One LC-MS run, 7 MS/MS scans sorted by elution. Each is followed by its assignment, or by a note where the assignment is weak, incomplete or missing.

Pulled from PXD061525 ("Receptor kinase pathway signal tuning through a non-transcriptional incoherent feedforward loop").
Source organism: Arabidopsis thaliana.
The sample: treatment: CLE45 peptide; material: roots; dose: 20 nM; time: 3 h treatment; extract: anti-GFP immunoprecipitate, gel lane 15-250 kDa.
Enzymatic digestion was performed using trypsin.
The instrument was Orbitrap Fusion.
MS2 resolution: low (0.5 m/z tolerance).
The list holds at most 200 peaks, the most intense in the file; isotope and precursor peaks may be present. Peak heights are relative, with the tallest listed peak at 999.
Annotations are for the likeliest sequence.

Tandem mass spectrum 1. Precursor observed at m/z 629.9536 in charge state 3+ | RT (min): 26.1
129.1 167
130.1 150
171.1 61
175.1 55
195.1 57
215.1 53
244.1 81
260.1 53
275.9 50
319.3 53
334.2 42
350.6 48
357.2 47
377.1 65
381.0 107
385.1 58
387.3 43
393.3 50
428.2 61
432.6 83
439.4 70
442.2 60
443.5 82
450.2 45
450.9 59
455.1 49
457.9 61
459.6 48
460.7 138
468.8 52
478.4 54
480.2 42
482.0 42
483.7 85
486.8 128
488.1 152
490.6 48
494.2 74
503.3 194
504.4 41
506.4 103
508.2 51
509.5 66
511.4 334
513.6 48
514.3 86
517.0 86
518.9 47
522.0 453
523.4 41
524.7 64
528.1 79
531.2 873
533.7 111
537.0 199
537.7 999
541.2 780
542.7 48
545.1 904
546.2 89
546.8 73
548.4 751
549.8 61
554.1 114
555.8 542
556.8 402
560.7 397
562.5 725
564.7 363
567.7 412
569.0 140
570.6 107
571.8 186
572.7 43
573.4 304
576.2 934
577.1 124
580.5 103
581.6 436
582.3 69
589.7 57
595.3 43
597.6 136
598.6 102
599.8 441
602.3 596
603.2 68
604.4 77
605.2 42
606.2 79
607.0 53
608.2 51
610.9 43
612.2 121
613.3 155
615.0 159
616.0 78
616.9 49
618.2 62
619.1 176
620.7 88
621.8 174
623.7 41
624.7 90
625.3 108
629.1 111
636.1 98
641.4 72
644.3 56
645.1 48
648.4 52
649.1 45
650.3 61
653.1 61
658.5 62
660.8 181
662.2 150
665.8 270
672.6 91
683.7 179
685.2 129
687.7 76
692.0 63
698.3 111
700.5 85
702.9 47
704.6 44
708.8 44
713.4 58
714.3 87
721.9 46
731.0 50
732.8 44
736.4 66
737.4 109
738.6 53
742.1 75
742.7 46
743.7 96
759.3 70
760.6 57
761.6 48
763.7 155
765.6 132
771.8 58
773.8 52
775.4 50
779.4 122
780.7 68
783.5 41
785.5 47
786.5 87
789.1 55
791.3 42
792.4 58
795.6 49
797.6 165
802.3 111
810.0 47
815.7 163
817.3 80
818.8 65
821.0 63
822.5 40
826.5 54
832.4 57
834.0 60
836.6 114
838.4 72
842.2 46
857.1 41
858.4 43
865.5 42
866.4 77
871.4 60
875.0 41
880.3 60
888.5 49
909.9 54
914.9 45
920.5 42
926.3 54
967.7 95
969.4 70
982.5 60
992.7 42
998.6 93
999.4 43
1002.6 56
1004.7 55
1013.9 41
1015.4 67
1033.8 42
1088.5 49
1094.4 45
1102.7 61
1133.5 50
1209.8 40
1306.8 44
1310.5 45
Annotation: -
Candidate peptides: no reliable match
Measured neutral mass: 1886.839 Da

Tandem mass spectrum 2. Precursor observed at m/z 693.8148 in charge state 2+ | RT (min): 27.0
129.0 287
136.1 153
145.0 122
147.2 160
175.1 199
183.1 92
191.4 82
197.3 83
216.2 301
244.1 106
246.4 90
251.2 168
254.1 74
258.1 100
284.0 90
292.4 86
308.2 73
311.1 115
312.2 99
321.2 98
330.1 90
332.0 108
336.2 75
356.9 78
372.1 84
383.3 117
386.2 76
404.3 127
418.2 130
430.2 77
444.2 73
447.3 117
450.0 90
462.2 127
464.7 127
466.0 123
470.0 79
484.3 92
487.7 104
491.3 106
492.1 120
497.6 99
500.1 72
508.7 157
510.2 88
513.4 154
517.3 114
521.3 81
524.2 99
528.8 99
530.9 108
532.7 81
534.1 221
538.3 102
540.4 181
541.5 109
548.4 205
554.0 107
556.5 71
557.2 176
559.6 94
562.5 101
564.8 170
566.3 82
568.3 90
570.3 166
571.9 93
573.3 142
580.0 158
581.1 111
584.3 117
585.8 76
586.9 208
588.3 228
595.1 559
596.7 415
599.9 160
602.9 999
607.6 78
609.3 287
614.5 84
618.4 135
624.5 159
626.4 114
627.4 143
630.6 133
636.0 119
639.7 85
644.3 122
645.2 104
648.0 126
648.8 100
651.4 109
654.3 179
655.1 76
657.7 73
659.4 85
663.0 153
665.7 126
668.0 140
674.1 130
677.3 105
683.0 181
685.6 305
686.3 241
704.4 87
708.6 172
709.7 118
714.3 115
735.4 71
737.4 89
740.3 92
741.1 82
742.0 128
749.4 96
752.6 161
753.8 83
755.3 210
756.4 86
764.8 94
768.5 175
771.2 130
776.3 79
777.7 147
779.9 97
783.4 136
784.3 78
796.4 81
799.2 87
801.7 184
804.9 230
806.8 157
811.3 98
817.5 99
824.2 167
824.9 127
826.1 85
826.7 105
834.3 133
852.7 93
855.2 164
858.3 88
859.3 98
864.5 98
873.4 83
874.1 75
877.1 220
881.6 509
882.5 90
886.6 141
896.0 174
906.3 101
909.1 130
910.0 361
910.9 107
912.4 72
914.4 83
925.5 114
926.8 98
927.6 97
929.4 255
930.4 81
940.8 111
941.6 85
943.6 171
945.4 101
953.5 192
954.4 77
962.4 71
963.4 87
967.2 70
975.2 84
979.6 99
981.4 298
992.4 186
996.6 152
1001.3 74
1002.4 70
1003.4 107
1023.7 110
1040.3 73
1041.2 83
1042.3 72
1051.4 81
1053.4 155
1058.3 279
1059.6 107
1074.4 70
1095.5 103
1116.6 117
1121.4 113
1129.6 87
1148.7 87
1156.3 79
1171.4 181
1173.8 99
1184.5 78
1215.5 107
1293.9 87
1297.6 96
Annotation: -
Candidate peptides: unknown
Measured neutral mass: 1385.615 Da

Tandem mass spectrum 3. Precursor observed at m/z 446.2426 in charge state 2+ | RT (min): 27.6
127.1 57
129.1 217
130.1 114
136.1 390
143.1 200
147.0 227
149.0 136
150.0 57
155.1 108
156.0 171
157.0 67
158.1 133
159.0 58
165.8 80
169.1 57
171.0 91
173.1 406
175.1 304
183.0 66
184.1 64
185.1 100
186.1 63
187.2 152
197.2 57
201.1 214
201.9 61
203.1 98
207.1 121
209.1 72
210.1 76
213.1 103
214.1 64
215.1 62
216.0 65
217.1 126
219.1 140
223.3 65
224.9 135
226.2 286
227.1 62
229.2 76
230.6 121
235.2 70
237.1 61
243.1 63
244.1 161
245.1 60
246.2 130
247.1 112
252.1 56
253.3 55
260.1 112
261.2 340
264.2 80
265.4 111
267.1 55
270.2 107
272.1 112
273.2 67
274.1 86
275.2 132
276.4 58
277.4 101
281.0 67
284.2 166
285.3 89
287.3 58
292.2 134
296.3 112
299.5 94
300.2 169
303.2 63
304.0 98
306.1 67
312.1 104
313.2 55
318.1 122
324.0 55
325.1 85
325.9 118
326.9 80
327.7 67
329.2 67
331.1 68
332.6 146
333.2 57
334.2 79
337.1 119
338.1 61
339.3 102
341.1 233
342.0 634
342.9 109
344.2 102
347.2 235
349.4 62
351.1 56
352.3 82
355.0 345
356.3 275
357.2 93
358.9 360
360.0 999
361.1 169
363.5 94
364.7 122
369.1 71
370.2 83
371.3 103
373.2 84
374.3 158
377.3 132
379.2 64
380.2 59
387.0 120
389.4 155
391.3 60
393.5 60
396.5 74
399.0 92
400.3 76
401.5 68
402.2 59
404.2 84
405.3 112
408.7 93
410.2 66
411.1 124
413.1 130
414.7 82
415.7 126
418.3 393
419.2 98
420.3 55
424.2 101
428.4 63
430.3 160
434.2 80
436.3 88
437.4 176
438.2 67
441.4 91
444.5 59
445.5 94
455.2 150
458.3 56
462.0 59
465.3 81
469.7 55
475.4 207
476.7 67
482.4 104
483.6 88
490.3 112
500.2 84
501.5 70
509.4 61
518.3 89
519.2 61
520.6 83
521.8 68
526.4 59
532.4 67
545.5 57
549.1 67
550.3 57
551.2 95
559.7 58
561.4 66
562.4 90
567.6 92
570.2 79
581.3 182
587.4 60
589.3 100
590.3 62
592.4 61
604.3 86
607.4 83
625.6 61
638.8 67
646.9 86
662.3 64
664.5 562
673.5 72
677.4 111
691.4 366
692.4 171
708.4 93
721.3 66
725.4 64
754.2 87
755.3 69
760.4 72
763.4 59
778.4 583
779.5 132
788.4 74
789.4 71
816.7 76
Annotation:
y2 +NK 261.2
y3 +L 374.3
y4 +T 475.4
y5 +E 604.3
y6 +S 691.4
y7 +S 778.4
b2 +LS 201.1
b5 +SET 518.3
y1-H2O 129.1
y2-H2O 243.1
y4-NH3 458.3
y7-H2O 760.4
b3-H2O 270.2
b5-H2O 500.2
a2 173.1
a3 260.1
precursor-H2O²⁺ 437.4
y6 isotope 692.4
y7 isotope 779.5
Candidate peptides: {"LSSETLNK": "firm"}
Elemental formula: C37H66N10O15
Calculated monoisotopic mass: 890.4709 Da
Bond coverage: 6 of 7
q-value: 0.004
Measured neutral mass: 890.471 Da

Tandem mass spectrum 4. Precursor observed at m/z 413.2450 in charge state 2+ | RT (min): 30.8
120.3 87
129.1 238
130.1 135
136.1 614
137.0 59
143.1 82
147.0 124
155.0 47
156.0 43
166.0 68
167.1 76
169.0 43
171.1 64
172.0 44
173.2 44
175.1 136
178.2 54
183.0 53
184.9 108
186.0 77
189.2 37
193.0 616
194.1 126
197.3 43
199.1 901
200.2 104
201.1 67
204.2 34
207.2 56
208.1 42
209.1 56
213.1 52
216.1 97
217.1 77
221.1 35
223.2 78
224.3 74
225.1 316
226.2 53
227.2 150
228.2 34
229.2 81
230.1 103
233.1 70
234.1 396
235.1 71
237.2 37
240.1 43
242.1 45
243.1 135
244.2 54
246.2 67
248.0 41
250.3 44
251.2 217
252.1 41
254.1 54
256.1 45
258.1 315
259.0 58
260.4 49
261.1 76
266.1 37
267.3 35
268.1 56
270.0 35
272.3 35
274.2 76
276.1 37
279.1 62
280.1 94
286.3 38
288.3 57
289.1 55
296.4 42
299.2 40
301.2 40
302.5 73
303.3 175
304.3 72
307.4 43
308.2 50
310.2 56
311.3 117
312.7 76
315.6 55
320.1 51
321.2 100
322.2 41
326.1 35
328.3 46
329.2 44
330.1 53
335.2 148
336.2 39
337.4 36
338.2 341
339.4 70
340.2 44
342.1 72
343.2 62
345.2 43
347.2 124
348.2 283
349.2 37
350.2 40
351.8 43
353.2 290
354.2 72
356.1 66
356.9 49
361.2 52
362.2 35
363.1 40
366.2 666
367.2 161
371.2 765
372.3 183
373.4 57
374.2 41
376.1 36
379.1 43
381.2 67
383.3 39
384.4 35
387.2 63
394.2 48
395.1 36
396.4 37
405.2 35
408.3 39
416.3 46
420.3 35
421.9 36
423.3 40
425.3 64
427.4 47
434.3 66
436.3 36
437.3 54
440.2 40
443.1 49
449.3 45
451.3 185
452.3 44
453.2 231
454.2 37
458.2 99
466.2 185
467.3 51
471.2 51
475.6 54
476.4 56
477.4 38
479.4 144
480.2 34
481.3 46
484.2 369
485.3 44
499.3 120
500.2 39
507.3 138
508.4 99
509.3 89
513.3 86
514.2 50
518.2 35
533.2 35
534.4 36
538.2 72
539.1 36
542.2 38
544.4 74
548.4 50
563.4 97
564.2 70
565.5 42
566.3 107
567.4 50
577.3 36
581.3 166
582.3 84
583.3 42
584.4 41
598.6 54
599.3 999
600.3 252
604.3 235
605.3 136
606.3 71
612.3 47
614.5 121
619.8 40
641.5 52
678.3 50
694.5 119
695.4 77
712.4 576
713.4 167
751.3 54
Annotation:
y1 +K 147.0
y2 +S 234.1
y3 +H 371.2
y4 +I 484.2
y5 +D 599.3
y6 +L 712.4
b2 +LL 227.2
b3 +D 342.1
y1-H2O 129.1
y2-H2O 216.1
y3-H2O 353.2
y4-H2O 466.2
y5-H2O 581.3
a2 199.1
y3 isotope 372.3
y4 isotope 485.3
y5 isotope 600.3
y6 isotope 713.4
Candidate peptides: {"LLDIHSK": "good"}
Elemental formula: C37H64N10O11
Calculated monoisotopic mass: 824.4756 Da
Bond coverage: 6 of 6
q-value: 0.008
Measured neutral mass: 824.475 Da

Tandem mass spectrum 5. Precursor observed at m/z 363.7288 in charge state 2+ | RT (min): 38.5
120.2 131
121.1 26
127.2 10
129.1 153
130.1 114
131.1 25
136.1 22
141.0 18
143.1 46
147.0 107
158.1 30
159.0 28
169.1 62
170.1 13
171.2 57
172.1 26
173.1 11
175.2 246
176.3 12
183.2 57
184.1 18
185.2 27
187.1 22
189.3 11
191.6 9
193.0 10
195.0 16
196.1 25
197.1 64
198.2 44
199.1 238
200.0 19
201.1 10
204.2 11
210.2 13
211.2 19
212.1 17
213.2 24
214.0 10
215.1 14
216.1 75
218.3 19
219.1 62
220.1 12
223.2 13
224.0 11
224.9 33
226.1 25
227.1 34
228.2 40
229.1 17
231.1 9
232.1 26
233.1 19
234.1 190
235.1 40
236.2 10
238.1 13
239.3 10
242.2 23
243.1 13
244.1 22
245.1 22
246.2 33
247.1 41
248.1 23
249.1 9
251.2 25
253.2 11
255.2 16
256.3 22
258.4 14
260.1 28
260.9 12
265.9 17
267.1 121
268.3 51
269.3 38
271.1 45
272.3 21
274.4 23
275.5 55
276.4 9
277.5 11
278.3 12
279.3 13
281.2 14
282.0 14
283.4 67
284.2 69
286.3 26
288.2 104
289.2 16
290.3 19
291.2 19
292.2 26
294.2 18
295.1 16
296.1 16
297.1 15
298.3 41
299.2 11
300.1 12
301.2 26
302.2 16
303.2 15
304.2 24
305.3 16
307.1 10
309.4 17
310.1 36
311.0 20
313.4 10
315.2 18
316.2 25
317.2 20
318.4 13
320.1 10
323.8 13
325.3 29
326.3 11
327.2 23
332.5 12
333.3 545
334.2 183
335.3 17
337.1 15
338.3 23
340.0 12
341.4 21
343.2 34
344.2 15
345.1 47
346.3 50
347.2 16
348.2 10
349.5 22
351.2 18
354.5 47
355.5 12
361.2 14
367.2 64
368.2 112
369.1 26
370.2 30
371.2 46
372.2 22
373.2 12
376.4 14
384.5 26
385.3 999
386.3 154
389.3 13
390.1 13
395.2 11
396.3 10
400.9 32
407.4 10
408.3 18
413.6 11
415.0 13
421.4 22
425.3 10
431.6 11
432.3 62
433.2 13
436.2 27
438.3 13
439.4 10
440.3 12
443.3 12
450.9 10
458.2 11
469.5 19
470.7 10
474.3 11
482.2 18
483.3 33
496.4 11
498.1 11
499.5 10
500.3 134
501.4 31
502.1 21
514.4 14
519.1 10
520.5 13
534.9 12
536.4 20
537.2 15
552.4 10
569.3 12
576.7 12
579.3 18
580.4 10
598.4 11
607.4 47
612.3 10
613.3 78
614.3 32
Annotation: -
Candidate peptides: no reliable match
Measured neutral mass: 725.443 Da

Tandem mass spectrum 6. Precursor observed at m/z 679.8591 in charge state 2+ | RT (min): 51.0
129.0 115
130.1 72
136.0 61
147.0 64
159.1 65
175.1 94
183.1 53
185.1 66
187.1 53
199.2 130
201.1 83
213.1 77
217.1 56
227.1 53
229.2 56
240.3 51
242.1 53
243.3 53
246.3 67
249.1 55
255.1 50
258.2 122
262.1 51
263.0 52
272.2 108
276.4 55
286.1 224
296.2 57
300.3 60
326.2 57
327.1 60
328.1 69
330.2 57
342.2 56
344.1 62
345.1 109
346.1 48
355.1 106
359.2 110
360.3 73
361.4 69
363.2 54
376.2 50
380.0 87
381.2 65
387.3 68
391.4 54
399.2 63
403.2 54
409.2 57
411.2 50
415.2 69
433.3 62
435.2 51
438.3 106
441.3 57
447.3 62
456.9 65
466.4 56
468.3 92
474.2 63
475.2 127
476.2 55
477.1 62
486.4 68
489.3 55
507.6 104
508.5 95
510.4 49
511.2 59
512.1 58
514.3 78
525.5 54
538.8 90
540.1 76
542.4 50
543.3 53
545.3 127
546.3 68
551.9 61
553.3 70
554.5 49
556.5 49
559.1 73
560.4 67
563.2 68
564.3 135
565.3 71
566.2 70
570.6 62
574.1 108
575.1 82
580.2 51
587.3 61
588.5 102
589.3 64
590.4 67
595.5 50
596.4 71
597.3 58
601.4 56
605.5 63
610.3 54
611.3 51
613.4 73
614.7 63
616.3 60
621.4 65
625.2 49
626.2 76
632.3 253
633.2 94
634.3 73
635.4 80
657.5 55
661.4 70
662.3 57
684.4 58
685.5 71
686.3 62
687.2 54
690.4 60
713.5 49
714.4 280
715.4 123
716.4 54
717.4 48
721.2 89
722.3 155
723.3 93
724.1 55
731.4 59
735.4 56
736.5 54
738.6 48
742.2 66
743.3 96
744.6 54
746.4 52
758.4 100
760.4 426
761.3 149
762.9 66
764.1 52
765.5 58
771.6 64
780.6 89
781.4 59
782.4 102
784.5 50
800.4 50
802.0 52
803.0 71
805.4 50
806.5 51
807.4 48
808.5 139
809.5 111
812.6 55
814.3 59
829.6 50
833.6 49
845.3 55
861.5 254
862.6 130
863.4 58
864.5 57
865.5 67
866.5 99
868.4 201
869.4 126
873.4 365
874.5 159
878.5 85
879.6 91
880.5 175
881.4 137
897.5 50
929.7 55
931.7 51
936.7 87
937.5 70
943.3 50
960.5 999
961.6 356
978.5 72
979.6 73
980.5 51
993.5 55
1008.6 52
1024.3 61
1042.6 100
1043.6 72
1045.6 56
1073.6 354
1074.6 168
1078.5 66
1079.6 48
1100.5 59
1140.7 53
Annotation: -
Candidate peptides: unassigned
Measured neutral mass: 1357.704 Da

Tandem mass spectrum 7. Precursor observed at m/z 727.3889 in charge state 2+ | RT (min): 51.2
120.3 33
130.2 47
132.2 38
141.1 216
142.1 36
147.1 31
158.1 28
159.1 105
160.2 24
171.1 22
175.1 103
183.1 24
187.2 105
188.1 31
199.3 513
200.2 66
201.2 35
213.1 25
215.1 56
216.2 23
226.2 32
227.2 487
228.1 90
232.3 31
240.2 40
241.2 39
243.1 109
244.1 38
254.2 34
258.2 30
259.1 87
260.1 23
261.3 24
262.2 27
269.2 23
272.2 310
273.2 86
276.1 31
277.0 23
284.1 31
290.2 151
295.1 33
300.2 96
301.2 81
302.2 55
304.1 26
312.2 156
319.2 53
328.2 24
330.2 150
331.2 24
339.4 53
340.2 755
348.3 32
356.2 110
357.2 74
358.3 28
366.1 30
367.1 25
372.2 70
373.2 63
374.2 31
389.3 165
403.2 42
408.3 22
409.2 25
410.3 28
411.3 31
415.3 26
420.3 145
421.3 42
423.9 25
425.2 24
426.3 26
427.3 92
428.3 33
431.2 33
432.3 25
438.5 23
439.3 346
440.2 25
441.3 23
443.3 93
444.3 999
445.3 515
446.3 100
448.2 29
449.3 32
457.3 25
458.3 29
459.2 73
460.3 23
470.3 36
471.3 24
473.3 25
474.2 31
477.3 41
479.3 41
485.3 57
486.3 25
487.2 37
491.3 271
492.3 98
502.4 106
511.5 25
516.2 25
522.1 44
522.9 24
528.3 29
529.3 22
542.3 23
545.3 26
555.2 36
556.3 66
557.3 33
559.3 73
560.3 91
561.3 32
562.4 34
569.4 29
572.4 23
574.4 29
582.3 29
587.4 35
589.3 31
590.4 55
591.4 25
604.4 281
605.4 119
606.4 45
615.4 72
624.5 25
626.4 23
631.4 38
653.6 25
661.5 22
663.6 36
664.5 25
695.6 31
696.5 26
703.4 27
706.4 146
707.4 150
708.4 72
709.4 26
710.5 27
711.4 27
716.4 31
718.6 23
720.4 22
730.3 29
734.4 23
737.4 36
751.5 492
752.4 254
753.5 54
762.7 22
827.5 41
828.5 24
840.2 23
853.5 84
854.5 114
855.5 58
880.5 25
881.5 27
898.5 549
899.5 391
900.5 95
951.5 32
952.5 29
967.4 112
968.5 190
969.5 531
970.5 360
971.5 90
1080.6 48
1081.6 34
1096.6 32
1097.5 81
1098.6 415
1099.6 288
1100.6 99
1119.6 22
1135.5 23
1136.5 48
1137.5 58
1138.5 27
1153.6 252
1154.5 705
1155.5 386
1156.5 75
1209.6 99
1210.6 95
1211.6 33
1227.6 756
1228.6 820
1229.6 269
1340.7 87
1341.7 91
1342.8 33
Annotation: -
Candidate peptides: unidentified
Measured neutral mass: 1452.763 Da